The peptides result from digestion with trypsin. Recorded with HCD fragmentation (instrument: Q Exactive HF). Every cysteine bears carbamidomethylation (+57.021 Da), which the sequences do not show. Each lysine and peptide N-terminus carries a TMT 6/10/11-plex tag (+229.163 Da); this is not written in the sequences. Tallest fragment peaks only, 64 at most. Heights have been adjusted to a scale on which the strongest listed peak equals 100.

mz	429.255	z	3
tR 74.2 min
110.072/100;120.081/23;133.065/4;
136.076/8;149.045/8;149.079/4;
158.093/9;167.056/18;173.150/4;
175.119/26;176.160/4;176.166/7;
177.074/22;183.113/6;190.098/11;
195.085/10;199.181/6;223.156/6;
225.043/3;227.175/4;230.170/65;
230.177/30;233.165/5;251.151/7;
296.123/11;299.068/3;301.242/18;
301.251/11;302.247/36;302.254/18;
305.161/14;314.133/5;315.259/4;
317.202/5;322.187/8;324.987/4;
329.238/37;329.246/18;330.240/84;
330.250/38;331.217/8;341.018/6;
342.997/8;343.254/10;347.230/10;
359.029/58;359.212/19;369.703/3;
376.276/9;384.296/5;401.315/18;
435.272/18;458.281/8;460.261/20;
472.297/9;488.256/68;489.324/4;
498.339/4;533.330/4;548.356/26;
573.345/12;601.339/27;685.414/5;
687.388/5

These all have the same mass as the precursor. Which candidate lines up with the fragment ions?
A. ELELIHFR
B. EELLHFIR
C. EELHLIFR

Chosen: C (EELHLIFR). Ion types: b and y; matched: 6 for A, 6 for B and 9 for C.

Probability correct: 0.99
Peak assignments: 110.072 imm H, 120.081 imm F, 158.093 y1-NH3, 175.119 y1, 230.170 tag ion, 305.161 y2-NH3, 322.187 y2, 331.217 a1, 359.212 b1, 369.703 b4++, 435.272 y3, 460.261 a2, 488.256 b2, 548.356 y4, 573.345 a3, 601.339 b3, 685.414 y5